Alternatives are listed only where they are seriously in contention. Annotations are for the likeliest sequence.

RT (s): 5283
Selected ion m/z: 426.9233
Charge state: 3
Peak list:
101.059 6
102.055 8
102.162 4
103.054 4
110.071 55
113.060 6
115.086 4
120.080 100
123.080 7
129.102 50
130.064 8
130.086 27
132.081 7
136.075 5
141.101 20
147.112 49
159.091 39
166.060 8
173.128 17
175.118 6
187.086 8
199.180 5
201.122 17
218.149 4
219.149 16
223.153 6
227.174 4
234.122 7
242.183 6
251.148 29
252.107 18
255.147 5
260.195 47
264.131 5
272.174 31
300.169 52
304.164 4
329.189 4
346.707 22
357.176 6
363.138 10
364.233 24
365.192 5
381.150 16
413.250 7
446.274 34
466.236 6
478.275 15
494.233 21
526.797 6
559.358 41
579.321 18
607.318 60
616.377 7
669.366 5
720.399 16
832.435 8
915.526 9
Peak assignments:
y(1) +K: 147.112
y(2) +L: 260.195
y(3) +W: 446.274
y(4) +L: 559.358
y(7) +NEI: 915.526
y(8)^2+ +H: 526.797
b(2) +LL: 227.174
b(3) +H: 364.233
b(4) +N: 478.275
b(5) +E: 607.318
b(5)^2+: 304.164
b(6) +I: 720.399
y(1)-18: 129.102
y(1)-17: 130.086
y(2)-18: 242.183
a(2): 199.180
a(5): 579.321
int LH-28: 223.153
int LH: 251.148
int HN: 252.107
int LW-28: 272.174
int LW: 300.169
int NEI: 357.176
int HNE-18: 363.138
int LHN: 365.192
int HNE: 381.150
int ILW: 413.250
int LHNE: 494.233
immonium E: 102.055
immonium H: 110.071
immonium W: 159.091
Possible peptides:
1) LLHNEILWLK: almost certain
PTMs: none | Precursor mass error: -1.2 ppm | Observed mass: 1277.748 Da

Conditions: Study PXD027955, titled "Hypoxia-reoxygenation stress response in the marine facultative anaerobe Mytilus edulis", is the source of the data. Organism: Mytilus edulis. Sample conditions: material: digestive gland mitochondria; extract: phosphoprotein enrichment; treatment: hypoxia-reoxygenation (10 min anoxia, 15 min reoxygenation). Protein digestion was performed with trypsin. The measurements were made on Q Exactive.